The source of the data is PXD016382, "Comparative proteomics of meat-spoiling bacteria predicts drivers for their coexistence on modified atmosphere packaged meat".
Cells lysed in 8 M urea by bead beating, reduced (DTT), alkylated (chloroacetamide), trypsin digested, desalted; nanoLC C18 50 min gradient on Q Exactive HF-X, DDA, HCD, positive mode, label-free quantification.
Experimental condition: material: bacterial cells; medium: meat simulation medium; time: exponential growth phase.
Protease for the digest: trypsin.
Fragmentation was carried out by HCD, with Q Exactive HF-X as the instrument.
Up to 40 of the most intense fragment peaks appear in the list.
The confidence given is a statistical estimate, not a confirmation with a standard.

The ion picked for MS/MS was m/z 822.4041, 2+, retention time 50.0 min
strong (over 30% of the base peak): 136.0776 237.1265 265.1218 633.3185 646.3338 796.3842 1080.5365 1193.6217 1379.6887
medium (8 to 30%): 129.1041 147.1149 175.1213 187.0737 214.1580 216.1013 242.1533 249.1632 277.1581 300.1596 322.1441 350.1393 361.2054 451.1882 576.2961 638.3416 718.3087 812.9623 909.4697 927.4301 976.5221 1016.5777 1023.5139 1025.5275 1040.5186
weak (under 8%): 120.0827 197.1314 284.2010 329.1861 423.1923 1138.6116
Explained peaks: 175.12 [y1 +R]; 361.21 [y2 +W]; 576.30 [y4 +SQ]; 633.32 [y5 +G]; 796.38 [y6 +Y]; 909.47 [y7 +I]; 1023.51 [y8 +N]; 1080.54 [y9 +G]; 1193.62 [y10 +L]; 1379.69 [y12 +GE]; 265.12 [b2 +TY]; 322.14 [b3 +G]; 451.19 [b4 +E]; 718.31 [b7-NH3]; 237.13 [a2]; 423.19 [a4]; 187.07 [int GE]; 216.10 [int SQ]; 249.16 [int IY-CO]; 277.16 [int IY]; 300.16 [int GEL]; 350.14 [int YGE]; 136.08 [imm Y]
Top hit: TYGELGNIYGSQWR [0.99]
Chemical formula: C74H106N20O23
Theoretical neutral mass: 1642.7740 Da
Precursor error: +12.0 ppm
Intensity explained: 72%
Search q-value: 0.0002
Protein's organism: Carnobacterium divergens
Order not fixed by the main ion series: T1-Y2, S11-Q12